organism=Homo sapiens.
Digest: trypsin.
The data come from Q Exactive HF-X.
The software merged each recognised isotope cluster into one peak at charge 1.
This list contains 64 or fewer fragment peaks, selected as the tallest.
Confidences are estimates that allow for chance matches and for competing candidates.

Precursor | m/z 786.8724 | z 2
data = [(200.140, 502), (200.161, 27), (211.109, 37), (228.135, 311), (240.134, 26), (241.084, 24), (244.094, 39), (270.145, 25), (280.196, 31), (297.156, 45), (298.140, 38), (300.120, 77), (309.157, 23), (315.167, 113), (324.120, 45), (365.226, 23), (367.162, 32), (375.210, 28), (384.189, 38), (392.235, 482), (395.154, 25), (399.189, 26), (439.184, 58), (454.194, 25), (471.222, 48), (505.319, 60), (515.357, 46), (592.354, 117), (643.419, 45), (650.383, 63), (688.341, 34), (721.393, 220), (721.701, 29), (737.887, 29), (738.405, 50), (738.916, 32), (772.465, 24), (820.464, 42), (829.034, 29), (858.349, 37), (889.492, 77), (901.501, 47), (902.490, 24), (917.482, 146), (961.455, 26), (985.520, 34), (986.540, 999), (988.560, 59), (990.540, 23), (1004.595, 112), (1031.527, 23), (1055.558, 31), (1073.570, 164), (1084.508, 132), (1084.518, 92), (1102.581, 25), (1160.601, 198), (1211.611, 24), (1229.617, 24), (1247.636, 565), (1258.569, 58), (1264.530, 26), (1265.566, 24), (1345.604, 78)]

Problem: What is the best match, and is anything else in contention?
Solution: NISSSPS[+79.9663]VESLPGGR[+6.0201] (99%)

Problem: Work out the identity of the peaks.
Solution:
986.540: y10-98
1247.636: y13-98
200.140: a2
392.235: y4
228.135: b2
721.393: y7
1160.601: y12-98
1073.570: y11-98
1084.508: y10
592.354: y6
315.167: b3
1345.604: y13
889.492: y9-98
505.319: y5
1258.569: y12
471.222: b5-18
297.156: b3-18
820.464: y8
384.189: b4-18
298.140: b3-17
211.109: b2-17
737.887: parent-98^2
375.210: y4-17

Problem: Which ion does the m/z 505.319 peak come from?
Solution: The ion observed at m/z 505.319 is y5. It represents the last 5 residues (LPGGR), charge 1+.